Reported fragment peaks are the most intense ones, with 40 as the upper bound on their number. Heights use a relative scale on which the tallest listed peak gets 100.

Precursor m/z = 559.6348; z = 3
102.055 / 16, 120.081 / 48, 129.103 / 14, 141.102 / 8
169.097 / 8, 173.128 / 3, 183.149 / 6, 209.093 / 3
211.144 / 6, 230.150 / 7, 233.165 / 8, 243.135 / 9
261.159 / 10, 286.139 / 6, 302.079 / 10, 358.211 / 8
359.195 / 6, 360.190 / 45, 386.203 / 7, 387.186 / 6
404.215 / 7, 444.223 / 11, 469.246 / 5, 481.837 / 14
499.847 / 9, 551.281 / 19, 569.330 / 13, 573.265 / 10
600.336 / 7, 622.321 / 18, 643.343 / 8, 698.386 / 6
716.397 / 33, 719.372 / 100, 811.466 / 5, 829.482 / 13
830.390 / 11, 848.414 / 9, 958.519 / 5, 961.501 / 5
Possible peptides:
#1 TKEPLFLEPAFQEK	0.99
Precursor error: +0.3 ppm
Matched intensity: 87%
Cleavages seen: 9 of 13
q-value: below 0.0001
Protein match: Mannose-6-phosphate isomerase (BSQ49_07100, A0A3Q8CXP9)
Protein positions: 2-15
Neutral mass: 1675.883 Da
Order taken from the database: T1-K2, P4-L5, Q12-K14
Identified fragments:
m/z 404.215: y3
m/z 551.281: y4
m/z 622.321: y5
m/z 719.372: y6
m/z 360.190: y6^2
m/z 848.414: y7
m/z 961.501: y8
m/z 230.150: b2
m/z 359.195: b3
m/z 569.330: b5
m/z 716.397: b6
m/z 829.482: b7
m/z 958.519: b8
m/z 129.103: y1-18
m/z 386.203: y3-18
m/z 387.186: y3-17
m/z 698.386: b6-18
m/z 811.466: b7-18
m/z 141.102: int. PA-28
m/z 169.097: int. PA
m/z 183.149: int. PL-28
m/z 211.144: int. PL
m/z 233.165: int. LF-28
m/z 243.135: int. LE
m/z 261.159: int. LF
m/z 358.211: int. PLF
m/z 444.223: int. PAFQ
m/z 573.265: int. PAFQE
m/z 600.336: int. PLFLE
m/z 102.055: imm. E
m/z 120.081: imm. F

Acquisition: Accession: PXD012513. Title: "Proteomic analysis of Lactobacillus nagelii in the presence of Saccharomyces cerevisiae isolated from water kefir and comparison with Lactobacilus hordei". Label-free proteomics of water kefir lactic acid bacteria (Lactobacillus nagelii and Lactobacillus hordei) grown alone or in co-culture with Saccharomyces cerevisiae, to predict metabolic exchange between bacteria and yeast. Cultures were grown in water kefir medium for 10 h in triplicate; this dataset holds a single-culture L. hordei run. Sample conditions: organism: Liquorilactobacillus hordei; strain: TMW 1.1822; material: whole culture cells; treatment: none (single culture); time: 10 hour; medium: water kefir medium. The proteins underwent trypsin digestion. Recorded with HCD fragmentation (instrument: Q Exactive HF).